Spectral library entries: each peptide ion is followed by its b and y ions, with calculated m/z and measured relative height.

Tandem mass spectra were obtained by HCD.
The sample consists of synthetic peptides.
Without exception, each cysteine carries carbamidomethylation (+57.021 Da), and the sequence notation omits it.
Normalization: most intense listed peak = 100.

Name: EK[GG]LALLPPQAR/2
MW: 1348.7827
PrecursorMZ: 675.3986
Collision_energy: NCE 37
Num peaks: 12
175.119 12 y1
246.156 3 y2
372.188 11 b2
471.267 7 y4
485.272 9 b3
556.309 3 b4
568.320 100 y5
669.393 2 b5
681.404 31 y6
794.488 32 y7
865.525 56 y8
978.609 51 y9

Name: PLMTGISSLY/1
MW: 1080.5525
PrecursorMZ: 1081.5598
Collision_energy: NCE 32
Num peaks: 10
211.144 99 b2
295.165 12 y2
342.185 57 b3
443.232 44 b4
500.254 100 b5
613.338 68 b6
700.370 32 b7
740.383 12 y7
787.402 13 b8
900.486 10 b9

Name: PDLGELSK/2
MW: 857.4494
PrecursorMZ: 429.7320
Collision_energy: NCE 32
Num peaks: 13
147.113 39 y1
213.087 100 b2
234.145 62 y2
326.171 14 b3
347.229 41 y3
383.193 6 b4
476.271 8 y4
512.235 16 b5
533.293 50 y5
625.319 4 b6
646.377 62 y6
712.351 1 b7
761.404 90 y7

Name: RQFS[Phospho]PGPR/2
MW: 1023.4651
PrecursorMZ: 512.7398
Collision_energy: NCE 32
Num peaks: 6
175.119 10 y1
272.172 11 y2
285.167 4 b2
426.246 100 y4
432.235 4 b3
753.308 3 b6

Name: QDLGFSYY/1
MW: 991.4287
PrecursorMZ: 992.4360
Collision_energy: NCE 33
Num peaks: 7
182.081 14 y1
244.093 100 b2
345.145 47 y2
357.177 58 b3
414.198 55 b4
561.267 23 b5
648.299 9 b6

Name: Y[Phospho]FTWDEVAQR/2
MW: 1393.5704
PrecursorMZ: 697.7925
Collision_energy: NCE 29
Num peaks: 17
175.119 14 y1
303.178 11 y2
374.215 40 y3
391.105 30 b2
452.220 5 y7++
473.283 19 y4
492.153 39 b3
502.743 7 y8++
576.278 1 y9++
602.326 32 y5
717.353 100 y6
793.259 1 b5
903.432 83 y7
922.302 3 b6
1004.480 94 y8
1021.370 1 b7
1151.548 1 y9

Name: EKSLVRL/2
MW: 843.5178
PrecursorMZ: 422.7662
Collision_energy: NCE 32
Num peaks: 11
132.102 2 y1
258.145 2 b2
288.203 8 y2
345.177 1 b3
357.219 8 b6++
358.245 4 y6++
387.271 20 y3
500.355 17 y4
587.388 100 y5
713.430 1 b6
715.482 2 y6

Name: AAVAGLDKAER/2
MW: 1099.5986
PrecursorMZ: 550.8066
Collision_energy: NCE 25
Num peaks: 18
143.081 9 b2
175.119 17 y1
242.150 51 b3
313.187 21 b4
370.208 5 b5
375.199 6 y3
394.717 11 y7++
430.235 89 y8++
479.769 98 y9++
483.293 8 b6
503.294 32 y4
515.288 29 y10++
618.321 33 y5
731.405 11 y6
788.426 86 y7
859.463 100 y8
926.494 11 b10
958.532 21 y9

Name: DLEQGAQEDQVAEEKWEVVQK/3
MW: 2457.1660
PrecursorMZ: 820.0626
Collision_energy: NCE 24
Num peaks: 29
147.113 2 y1
229.118 51 b2
275.171 6 y2
358.161 28 b3
374.240 5 y3
473.308 3 y4
486.219 10 b4
523.287 2 y8++
543.241 7 b5
587.809 3 y9++
602.351 2 y5
614.278 7 b6
623.327 6 y10++
672.862 3 y11++
736.891 5 y12++
742.337 2 b7
788.430 4 y6
794.404 14 y13++
858.926 26 y14++
871.379 1 b8
916.525 2 y7
922.955 33 y15++
958.473 23 y16++
986.984 100 y17++
1045.568 2 y8
1051.013 33 y18++
1115.535 20 y19++
1174.610 2 y9
1245.647 4 y10

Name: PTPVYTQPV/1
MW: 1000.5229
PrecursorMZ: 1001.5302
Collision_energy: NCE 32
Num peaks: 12
118.086 10 y1
199.108 43 b2
215.139 59 y2
296.160 18 b3
343.198 7 y3
395.229 100 b4
444.245 4 y4
558.292 54 b5
607.309 5 y5
659.340 22 b6
787.398 42 b7
803.430 15 y7

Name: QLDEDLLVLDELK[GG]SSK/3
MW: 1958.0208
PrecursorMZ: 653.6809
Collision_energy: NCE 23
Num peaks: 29
147.113 8 y1
234.145 11 y2
242.150 13 b2
321.177 34 y3
338.703 4 y5++
403.224 3 y6++
460.738 14 y7++
486.219 2 b4
517.280 60 y8++
563.315 32 y4
566.814 43 y9++
601.246 5 b5
623.356 34 y10++
676.399 22 y5
679.898 27 y11++
714.330 27 b6
737.412 52 y12++
801.933 38 y13++
805.441 22 y6
827.415 40 b7
859.446 100 y14++
915.988 9 y15++
920.468 82 y7
926.483 33 b8
1033.552 61 y8
1039.567 4 b9
1132.621 19 y9
1245.705 3 y10
1283.637 4 b11